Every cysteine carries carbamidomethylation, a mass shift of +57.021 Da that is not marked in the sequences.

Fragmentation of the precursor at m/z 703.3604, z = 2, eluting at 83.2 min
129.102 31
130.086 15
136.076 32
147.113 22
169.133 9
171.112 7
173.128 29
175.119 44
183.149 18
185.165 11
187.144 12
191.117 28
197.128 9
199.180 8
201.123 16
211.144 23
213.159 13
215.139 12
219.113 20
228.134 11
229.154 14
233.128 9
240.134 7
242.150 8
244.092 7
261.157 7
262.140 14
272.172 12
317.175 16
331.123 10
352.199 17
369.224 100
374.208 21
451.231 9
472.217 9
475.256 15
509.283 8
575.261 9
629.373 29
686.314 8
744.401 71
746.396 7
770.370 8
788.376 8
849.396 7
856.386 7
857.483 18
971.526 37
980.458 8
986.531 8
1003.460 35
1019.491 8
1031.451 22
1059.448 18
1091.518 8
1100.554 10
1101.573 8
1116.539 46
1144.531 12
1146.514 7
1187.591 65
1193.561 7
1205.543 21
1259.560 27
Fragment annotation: y1 +R = 175.119, y2 +P = 272.172, y3 +P = 369.224, y5 +FI = 629.373, y6 +D = 744.401, y7 +I = 857.483, y8 +N = 971.526, y9 +E = 1100.554, y10 +S = 1187.591, b2 +AF = 219.113, y3-17 = 352.199, b9-18 = 1019.491, b10-18 = 1116.539, a2 = 191.117, internal IP-28 = 183.149, internal IP = 211.144, internal NI = 228.134, internal EN = 244.092, internal FI = 261.157, internal SEN = 331.123
Peptide: AFSENIDFIPPR [0.99]
Mods: none; Chemical formula: C65H96N16O19; Monoisotopic mass: 1404.7038 Da; Matched intensity: 50%; Backbone bonds with an ion: 9 of 11; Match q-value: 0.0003; Protein: Uncharacterized protein (g.10004, A0A1B6F503); Protein positions: 109-120; Neutral mass: 1404.706 Da; Termini: one end was not made by the enzyme

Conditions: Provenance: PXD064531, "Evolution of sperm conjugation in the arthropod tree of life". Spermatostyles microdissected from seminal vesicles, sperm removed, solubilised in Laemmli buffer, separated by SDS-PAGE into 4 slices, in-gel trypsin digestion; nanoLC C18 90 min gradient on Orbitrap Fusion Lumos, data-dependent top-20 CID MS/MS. Conditions of this sample: organism: Cuerna striata; material: spermatostyles (pooled from several males); extract: SDS-PAGE gel slice, in-gel tryptic digest; fraction: gel slice 4. Proteolytic enzyme: trypsin. Recorded on Orbitrap Fusion Lumos.